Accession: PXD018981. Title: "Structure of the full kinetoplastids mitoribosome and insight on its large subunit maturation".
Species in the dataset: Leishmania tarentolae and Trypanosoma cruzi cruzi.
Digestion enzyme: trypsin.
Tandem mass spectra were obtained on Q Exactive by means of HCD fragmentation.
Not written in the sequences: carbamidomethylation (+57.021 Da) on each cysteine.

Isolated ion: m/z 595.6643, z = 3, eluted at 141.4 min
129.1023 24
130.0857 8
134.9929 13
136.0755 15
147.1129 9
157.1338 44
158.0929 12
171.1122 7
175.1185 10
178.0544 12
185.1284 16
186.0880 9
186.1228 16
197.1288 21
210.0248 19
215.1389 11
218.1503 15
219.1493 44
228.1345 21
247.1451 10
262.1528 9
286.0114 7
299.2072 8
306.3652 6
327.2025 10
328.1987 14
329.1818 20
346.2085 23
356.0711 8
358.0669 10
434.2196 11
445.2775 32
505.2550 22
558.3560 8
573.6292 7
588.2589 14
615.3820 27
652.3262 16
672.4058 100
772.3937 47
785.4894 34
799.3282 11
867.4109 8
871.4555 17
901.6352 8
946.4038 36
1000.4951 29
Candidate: ALGKSEADVELGGLVQAK
Conf.: 99%
Mods: none
Formula: C77H133N21O27
Theoretical neutral mass: 1783.9680 Da
Precursor mass error: +1.7 ppm
Cleavages seen: 11 of 17
Protein: Uncharacterized protein (LtaPh_2409400, A0A640KIQ3)
Residues: 143-160
Residues whose order the peaks leave open: A1-L2, G3-A7, D8-V9
Marked peaks:
mz,ion
129.1023,y1-H2O
130.0857,y1-NH3
147.1129,y1
157.1338,a2
171.1122,LG internal
185.1284,b2
186.1228,GK internal
218.1503,y2
228.1345,VQ internal
299.2072,LGK internal
327.2025,GGLV internal
328.1987,y3-H2O
329.1818,b7++
346.2085,y3
445.2775,y4
558.3560,y5
615.3820,y6
672.4058,y7
785.4894,y8
871.4555,b9
1000.4951,b10